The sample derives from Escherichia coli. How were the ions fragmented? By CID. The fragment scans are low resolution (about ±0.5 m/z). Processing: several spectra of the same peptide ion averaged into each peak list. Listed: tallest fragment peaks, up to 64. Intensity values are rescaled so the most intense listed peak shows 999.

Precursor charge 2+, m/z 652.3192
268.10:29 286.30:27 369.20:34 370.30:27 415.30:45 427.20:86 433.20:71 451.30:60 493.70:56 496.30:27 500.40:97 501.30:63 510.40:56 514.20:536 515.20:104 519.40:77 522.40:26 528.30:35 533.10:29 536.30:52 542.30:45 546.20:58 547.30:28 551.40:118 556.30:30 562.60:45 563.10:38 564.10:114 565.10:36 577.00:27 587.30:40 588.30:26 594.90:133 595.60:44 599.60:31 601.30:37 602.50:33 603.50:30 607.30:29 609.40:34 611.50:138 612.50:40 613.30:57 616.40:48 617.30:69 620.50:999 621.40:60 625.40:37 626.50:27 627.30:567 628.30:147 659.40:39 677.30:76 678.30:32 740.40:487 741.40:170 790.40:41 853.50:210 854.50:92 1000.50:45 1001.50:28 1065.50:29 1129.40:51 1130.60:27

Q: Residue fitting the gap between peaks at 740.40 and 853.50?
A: The gap comes to 113.10. The residue that fits is leucine or isoleucine (L/I), residue mass 113.08.

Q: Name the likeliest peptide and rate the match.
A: DSTM(ox)IIISHDR
Confidence: confident, 99%

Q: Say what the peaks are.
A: y3 at 427.20, b4-18 at 433.20, y4-18 at 496.30, y4 at 514.20, y4 M+1 at 515.20, b5-18 at 546.20, b5-18 M+1 at 547.30, y9^2 at 551.40, b5 at 564.10, b5 M+1 at 565.10, y10^2 at 594.90, y5-18 at 609.40, y5 at 627.30, y5 M+1 at 628.30, b6 at 677.30, b6 M+1 at 678.30, y6 at 740.40, y6 M+1 at 741.40, b7 at 790.40, y7 at 853.50, y7 M+1 at 854.50, y8 at 1000.50, y8 M+1 at 1001.50

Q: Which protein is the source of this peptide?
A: Probable ATP-binding protein YbiT (ybiT, P0A9U3), residues 202 to 212.

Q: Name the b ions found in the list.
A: b5, b6 and b7.